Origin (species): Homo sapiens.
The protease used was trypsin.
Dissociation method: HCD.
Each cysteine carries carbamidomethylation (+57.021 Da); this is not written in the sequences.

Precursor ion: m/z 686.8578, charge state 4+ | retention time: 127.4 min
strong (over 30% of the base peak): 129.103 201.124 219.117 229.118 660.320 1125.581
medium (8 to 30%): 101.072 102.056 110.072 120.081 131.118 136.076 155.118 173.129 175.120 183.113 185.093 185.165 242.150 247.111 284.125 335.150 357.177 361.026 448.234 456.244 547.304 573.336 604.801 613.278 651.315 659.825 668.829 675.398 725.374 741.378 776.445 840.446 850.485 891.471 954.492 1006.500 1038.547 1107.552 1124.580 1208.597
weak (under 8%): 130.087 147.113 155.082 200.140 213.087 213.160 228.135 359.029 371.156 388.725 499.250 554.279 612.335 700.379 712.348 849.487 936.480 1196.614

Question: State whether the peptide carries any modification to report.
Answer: None to report.

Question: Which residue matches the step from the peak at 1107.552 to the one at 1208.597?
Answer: Here the gap is 101.045, a match for threonine (T) with its residue mass of 101.048.

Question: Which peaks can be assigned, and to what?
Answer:
- y1+ +R, 175.120
- y2+ +C, 335.150
- y3+ +L, 448.234
- y4+ +V, 547.304
- y5+ +K, 675.398
- y6+ +T, 776.445
- y6++, 388.725
- y7+ +D, 891.471
- y8+ +D, 1006.500
- y9+ +T, 1107.552
- y9++, 554.279
- y10+ +T, 1208.597
- y10++, 604.801
- y11++ +Q, 668.829
- y12++ +I, 725.374
- b2+ +DL, 229.118
- b3+ +Q, 357.177
- b4+ +V, 456.244
- b9+, 954.492
- b11+ +LE, 1196.614
- y11-H2O++, 659.825
- y11-NH3++, 660.320
- b9-H2O+, 936.480
- a2+, 201.124
- int. PG, 155.082
- int. VI-CO, 185.165
- int. QV-CO, 200.140
- int. VI, 213.160
- int. QV, 228.135
- int. LQ, 242.150
- int. PGE, 284.125
- int. PGES, 371.156
- immonium Q, 101.072
- immonium E, 102.056

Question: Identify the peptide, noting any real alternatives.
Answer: DLQVKPGESLEVIQTTDDTKVLCR
Probability: 0.99

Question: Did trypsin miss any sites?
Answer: After K20; 1 in total.

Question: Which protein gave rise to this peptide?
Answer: FYN-binding protein 1 (FYB1, O15117), residues 726 to 749.

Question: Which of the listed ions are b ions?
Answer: b2, b3, b4, b9 and b11.

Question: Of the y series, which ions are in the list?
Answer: y1, y2, y3, y4, y5, y6, y7, y8, y9, y10, y11 and y12.